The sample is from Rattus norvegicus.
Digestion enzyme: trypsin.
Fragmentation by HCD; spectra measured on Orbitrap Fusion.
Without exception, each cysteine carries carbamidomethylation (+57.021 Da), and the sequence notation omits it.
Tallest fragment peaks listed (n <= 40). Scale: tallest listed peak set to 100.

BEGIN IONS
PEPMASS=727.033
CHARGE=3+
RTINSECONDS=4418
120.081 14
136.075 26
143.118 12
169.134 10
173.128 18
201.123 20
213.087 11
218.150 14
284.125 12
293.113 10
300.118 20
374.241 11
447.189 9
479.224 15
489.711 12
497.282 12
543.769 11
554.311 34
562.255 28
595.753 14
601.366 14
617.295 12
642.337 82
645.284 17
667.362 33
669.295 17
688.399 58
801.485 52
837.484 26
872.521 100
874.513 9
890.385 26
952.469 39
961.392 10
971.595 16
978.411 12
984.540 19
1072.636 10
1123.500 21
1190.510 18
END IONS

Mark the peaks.
136.075 is imm Y, 201.123 is y2-NH3, 218.150 is y2, 293.113 is b2, 374.241 is y4, 601.366 is y6, 688.399 is y7, 801.485 is y8, 872.521 is y9, 961.392 is b9-NH3, 971.595 is y10, 978.411 is b9, 1072.636 is y11

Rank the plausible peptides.
* YENNEGSLAETVAISNLGVAK, probability 0.99